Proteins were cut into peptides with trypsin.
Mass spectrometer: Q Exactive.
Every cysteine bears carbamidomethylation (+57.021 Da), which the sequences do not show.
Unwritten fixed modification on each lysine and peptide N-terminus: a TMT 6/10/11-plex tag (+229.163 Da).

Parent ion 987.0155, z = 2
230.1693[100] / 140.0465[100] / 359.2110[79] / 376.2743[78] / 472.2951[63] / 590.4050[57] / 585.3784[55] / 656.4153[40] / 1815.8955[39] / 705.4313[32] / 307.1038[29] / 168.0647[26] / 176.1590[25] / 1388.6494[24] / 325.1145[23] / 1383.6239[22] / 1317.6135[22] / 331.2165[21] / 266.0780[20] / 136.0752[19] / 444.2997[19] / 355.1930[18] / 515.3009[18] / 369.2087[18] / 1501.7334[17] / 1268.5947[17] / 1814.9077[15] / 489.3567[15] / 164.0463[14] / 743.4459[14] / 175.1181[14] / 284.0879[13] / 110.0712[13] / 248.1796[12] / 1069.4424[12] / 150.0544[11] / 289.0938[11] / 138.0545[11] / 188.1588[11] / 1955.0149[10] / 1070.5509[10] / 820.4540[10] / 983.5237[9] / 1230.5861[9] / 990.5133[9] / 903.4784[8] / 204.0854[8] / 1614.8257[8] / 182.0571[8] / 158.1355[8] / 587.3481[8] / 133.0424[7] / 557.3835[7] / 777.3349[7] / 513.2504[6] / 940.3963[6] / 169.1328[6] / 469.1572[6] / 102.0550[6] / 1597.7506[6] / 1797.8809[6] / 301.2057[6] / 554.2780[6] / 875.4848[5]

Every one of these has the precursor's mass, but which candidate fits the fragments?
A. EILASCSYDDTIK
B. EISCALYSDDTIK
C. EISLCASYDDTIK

A
The b and y ion matches total 22 for A, 14 for B and 16 for C.

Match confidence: 99%
Labelled peaks: [(376.27, "y1"), (489.36, "y2"), (590.41, "y3"), (705.43, "y4"), (820.45, "y5"), (983.52, "y6"), (1070.55, "y7"), (1230.59, "y8"), (1317.61, "y9"), (1388.65, "y10"), (1501.73, "y11"), (1614.83, "y12"), (359.21, "b1"), (472.30, "b2"), (585.38, "b3"), (656.42, "b4"), (743.45, "b5"), (903.48, "b6"), (990.51, "b7"), (1268.59, "b9"), (1383.62, "b10"), (1597.75, "b12"), (331.22, "a1"), (444.30, "a2"), (557.38, "a3"), (875.48, "a6"), (102.06, "imm(E)"), (133.04, "imm(C(cam))"), (136.08, "imm(Y)"), (230.17, "whole tag")]